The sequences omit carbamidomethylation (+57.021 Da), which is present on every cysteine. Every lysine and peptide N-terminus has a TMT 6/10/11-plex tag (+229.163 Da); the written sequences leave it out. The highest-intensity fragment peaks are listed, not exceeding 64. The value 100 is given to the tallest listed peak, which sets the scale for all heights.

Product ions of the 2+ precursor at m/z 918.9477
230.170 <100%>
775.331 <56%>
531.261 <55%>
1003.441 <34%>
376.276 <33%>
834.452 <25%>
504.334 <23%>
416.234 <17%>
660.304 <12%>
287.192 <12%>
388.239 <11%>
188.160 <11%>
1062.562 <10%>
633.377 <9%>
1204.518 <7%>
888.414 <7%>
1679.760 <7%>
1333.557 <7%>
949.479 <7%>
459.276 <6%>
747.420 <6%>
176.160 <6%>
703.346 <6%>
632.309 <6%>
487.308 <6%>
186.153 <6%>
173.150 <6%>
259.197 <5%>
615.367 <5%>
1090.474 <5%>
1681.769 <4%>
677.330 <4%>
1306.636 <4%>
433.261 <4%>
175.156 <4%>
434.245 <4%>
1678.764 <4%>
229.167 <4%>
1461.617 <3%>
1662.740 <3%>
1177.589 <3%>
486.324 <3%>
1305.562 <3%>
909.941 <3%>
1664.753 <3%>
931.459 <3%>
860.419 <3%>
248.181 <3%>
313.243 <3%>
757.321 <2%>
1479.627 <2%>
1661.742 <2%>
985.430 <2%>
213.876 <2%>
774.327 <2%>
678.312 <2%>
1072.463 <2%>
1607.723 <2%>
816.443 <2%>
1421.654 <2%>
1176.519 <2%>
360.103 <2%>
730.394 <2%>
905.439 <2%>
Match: GEDEDLDSNEQK (prob. 0.99)
Modified residues: only the fixed ones; Molecular formula: C69[13C]8H123N17[15N]2O32; Matched intensity: 82%; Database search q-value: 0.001; Observed mass: 1835.881 Da
Annotation: {"y1": 376.28, "y2": 504.33, "y3": 633.38, "y4": 747.42, "y5": 834.45, "y6": 949.48, "y7": 1062.56, "y8": 1177.59, "y9": 1306.64, "y10": 1421.65, "b1": 287.19, "b2": 416.23, "b3": 531.26, "b4": 660.30, "b5": 775.33, "b6": 888.41, "b7": 1003.44, "b8": 1090.47, "b9": 1204.52, "b10": 1333.56, "b11": 1461.62, "y2-H2O": 486.32, "y2-NH3": 487.31, "y3-H2O": 615.37, "y4-NH3": 730.39, "y5-H2O": 816.44, "b5-H2O": 757.32, "b7-H2O": 985.43, "b8-H2O": 1072.46, "a1": 259.20, "a2": 388.24, "a4": 632.31, "a6": 860.42, "a9": 1176.52, "a10": 1305.56, "precursor-H2O++": 909.94, "int DED": 360.10, "intact tag": 230.17}

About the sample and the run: Sample species: Plasmodium falciparum. The sample: run type: fraction series; material: live cells; treatment: SC83288 dose series and vehicle (DMSO); thermal challenge temperature: 37 °C; TMT channels: 10-point SC83288 concentration range and DMSO; fraction: 8. Proteins were cut into peptides with trypsin. Fragmentation was carried out by HCD, with Q Exactive as the instrument.